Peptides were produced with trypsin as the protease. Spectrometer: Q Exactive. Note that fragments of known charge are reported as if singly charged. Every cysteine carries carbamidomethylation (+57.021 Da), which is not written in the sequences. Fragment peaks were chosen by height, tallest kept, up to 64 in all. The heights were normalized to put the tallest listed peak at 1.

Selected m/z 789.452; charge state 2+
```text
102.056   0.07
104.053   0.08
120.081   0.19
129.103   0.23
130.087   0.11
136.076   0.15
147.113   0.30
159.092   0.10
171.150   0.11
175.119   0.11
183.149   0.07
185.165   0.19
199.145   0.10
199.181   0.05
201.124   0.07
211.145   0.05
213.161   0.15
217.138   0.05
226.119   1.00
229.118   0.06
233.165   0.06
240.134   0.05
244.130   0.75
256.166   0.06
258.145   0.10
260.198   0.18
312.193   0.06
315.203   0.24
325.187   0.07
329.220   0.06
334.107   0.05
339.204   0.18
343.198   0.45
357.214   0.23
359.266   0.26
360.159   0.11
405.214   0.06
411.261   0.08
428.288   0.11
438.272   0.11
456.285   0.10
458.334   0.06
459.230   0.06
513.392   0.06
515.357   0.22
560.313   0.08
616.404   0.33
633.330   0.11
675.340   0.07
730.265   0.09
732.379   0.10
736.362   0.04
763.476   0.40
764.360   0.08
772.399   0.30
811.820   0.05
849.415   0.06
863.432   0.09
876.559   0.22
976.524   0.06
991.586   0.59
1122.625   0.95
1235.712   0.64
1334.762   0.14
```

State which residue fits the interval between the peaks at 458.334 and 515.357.
The residue mass of glycine (G) is 57.021, which matches the gap of 57.023.

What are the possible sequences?
GSVVLMDLFTGVVIK
Match probability: 0.99

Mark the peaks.
104.053 [imm(M)], 120.081 [imm(F)], 129.103 [y(1)-H2O], 130.087 [y(1)-NH3], 147.113 [y(1)], 171.150 [int. VV-CO], 185.165 [int. VL-CO], 199.145 [int. VV], 201.124 [int. DL-CO], 213.161 [int. VL], 226.119 [b(3)-H2O], 229.118 [int. DL], 240.134 [int. TGV-H2O], 244.130 [b(3)], 256.166 [int. GVV], 258.145 [int. TGV], 260.198 [y(2)], 315.203 [a(4)], 325.187 [b(4)-H2O], 343.198 [b(4)], 357.214 [int. TGVV], 359.266 [y(3)], 360.159 [int. LMD], 405.214 [int. FTGV], 428.288 [a(5)], 438.272 [b(5)-H2O], 456.285 [b(5)], 458.334 [y(4)], 459.230 [int. VLMD], 515.357 [y(5)], 616.404 [y(6)], 763.476 [y(7)], 876.559 [y(8)], 991.586 [y(9)], 1122.625 [y(10)], 1235.712 [y(11)]